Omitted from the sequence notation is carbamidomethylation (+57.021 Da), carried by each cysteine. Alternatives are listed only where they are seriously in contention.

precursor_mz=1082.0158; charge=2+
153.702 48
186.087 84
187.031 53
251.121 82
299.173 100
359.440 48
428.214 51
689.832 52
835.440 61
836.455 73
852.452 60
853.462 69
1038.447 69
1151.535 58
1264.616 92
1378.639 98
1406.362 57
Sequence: NAIETQDEHIINFLNFMN (90%)
Elemental formula: C95H143N25O31S | Mass error: +3.1 ppm | Cleavages seen: 7 of 17 | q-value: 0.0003 | Measured neutral mass: 2162.017 Da | Peptide ends: one end was not made by the enzyme
Explained peaks: b2+ (186.087), b3+ (299.173), b4+ (428.214), b9+ (1038.447), b10+ (1151.535), b11+ (1264.616), b12++ (689.832)

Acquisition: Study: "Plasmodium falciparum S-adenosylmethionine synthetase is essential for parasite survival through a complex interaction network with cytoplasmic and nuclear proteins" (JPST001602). Sample conditions: organism: Plasmodium falciparum; strain: NF54; extract: streptavidin pull-down of biotinylated proteins; method: nanoLC-MS/MS Orbitrap Exploris 480 DDA positive mode. The proteins had been digested by trypsin. Fragmentation was done with HCD.